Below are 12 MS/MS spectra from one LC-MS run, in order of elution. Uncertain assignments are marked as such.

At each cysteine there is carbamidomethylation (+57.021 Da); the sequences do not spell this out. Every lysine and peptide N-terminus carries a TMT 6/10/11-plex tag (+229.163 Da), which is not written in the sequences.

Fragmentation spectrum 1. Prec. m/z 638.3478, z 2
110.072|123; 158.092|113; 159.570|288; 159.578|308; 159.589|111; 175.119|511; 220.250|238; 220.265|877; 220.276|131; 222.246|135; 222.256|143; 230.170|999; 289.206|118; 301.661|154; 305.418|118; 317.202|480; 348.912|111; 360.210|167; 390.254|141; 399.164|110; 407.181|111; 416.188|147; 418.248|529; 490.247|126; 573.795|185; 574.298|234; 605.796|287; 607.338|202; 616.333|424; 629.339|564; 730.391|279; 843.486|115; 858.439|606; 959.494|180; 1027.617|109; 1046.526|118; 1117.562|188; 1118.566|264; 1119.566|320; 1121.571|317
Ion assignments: y1+ 175.119, y9+ 858.439, y10+ 959.494, b1+ 317.202, b2+ 418.248, b6+ 730.391, b7+ 843.486, y1-NH3+ 158.092, y4-NH3+ 416.188, a1+ 289.206, a2+ 390.254, p-H2O++ 629.339, intact tag 230.170
Best hit: STPGASISGNR (leaning, 80%)

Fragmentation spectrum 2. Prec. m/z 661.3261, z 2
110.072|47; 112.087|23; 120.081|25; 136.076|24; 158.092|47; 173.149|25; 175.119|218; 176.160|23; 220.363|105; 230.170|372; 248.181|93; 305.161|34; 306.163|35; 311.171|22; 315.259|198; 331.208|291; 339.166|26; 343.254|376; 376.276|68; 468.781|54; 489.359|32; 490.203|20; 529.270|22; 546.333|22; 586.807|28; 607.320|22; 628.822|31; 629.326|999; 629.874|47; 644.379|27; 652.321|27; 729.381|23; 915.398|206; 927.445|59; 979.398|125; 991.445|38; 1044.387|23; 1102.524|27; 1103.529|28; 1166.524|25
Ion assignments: y1+ 175.119, y3+ 331.208, y8+ 979.398, y8++ 490.203, b1+ 343.254, b4+ 729.381, b6+ 991.445, y1-NH3+ 158.092, y5-CH4SO+ 529.270, y8-CH4SO+ 915.398, b6-CH4SO+ 927.445, a1+ 315.259, p-CH4SO++ 629.326, p-H2O++ 652.321, imm R-NH3 112.087, intact tag 230.170
Best hit: IPCEM[Oxidation]DGVR (tentative, 60%)

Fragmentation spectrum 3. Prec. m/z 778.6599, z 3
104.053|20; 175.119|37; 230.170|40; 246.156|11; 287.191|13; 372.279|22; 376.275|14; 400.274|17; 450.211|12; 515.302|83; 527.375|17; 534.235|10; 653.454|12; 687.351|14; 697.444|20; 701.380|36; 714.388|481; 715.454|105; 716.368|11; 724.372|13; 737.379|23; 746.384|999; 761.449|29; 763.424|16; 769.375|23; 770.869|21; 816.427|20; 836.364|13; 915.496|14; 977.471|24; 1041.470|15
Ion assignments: none made
Best hit: no reliable match

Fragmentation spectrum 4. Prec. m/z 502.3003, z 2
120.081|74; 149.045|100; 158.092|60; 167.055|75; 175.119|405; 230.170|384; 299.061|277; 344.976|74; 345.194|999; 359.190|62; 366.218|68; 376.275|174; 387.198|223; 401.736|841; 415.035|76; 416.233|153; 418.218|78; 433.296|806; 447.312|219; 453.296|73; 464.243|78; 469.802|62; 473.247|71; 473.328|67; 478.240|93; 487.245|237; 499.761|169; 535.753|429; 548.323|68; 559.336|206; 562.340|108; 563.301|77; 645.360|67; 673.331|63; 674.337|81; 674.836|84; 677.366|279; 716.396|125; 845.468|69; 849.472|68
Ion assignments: y1+ 175.119, b4+ 645.360, b5+ 716.396, y1-NH3+ 158.092, y4-NH3+ 473.247, intact tag 230.170
Best hit: LNGMAIR (tentative, 60%)

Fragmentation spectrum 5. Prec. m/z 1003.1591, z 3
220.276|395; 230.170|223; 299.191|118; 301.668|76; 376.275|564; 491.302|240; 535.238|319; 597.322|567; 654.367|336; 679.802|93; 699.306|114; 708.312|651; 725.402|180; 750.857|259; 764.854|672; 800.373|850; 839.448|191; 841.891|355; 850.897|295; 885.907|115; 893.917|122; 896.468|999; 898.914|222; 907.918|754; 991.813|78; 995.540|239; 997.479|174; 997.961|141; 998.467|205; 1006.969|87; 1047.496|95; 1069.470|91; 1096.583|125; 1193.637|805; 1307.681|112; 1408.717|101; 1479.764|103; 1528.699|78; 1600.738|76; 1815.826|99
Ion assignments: none made
Best hit: no peptide assigned

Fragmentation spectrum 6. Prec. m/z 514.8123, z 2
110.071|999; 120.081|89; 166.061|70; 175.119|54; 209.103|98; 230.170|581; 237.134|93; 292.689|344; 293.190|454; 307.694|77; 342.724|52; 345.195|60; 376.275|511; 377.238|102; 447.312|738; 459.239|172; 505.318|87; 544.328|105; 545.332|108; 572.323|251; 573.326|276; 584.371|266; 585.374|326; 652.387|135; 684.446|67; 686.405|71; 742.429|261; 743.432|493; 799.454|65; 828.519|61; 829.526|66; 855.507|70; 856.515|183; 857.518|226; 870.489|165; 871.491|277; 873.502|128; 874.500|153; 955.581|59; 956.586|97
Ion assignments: y1+ 175.119, b4+ 686.405, intact tag 230.170
Best hit: VSNRPAR (doubtful, 35%)

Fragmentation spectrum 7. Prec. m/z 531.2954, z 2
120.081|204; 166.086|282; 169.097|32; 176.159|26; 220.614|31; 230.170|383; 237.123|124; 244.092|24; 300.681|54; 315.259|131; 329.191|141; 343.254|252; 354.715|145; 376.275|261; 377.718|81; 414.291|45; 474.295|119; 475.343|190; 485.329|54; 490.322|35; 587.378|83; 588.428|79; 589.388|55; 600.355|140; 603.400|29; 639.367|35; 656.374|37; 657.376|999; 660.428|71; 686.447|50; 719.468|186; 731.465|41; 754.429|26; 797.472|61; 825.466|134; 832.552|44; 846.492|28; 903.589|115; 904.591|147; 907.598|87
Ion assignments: none made
Best hit: not identified

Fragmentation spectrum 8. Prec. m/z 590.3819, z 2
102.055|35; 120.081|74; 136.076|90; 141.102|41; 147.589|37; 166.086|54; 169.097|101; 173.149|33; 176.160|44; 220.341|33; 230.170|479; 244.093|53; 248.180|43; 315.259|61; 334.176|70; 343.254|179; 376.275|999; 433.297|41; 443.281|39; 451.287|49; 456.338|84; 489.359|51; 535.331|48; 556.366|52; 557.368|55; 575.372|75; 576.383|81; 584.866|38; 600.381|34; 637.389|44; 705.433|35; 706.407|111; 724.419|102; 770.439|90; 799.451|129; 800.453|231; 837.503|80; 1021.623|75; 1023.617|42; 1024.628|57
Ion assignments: y1+ 376.275, y2+ 433.297, y5+ 724.419, y6+ 837.503, b1+ 343.254, b2+ 456.338, y5-H2O+ 706.407, a1+ 315.259, imm F 120.081, intact tag 230.170
Best hit: IIGSFGK (leaning, 80%)

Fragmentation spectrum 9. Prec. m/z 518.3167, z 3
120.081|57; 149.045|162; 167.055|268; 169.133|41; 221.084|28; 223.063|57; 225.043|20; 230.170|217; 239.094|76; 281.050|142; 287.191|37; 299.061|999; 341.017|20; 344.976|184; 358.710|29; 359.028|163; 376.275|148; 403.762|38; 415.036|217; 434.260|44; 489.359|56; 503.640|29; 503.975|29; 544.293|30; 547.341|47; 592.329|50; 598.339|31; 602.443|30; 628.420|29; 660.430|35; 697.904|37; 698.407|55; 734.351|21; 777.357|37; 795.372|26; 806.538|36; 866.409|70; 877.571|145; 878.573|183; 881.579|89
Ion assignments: none made
Best hit: unidentified

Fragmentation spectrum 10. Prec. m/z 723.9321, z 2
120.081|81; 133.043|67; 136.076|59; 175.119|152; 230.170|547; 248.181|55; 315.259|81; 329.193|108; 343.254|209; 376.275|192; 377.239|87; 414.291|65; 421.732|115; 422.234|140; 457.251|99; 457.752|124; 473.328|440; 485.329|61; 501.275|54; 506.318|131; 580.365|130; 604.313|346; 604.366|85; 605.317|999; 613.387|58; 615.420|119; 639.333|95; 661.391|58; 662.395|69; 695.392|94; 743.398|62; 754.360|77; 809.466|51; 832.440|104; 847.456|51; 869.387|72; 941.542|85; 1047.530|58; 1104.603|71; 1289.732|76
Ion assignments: y1+ 376.275, y5+ 941.542, y6+ 1104.603, b1+ 343.254, b2+ 506.318, a1+ 315.259, imm Y 136.076, intact tag 230.170
Best hit: IYVYM[Oxidation]RK (tentative, 40%)

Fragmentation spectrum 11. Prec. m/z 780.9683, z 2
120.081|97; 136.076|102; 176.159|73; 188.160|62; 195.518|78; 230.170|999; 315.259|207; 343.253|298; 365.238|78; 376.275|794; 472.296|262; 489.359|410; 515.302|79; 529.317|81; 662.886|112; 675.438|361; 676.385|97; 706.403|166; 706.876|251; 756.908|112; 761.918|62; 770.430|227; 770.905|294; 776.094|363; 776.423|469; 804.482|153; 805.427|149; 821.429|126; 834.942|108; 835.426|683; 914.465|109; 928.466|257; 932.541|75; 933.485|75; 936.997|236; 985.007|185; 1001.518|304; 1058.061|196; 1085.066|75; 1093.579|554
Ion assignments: none made
Best hit: unidentified

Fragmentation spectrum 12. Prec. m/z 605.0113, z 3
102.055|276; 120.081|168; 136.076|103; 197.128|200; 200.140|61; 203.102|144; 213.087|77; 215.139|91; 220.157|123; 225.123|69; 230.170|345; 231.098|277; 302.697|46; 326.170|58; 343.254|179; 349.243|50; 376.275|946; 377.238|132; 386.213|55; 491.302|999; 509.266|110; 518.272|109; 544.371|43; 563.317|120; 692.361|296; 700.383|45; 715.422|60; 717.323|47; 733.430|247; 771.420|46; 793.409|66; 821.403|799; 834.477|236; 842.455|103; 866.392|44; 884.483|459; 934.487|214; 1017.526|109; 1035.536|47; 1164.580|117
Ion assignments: none made
Best hit: no reliable match

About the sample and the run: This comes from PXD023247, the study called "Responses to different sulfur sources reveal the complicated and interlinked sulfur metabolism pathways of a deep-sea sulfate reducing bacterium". The sample analysed here came from Oceanidesulfovibrio marinus. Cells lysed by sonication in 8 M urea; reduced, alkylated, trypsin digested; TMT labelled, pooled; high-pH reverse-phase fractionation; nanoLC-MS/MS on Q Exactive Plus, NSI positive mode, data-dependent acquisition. Sample details: run type: fraction series; strain: CS1; material: cells. Proteolytic enzyme: trypsin. The instrument was Q Exactive Plus, and the fragmentation method was HCD.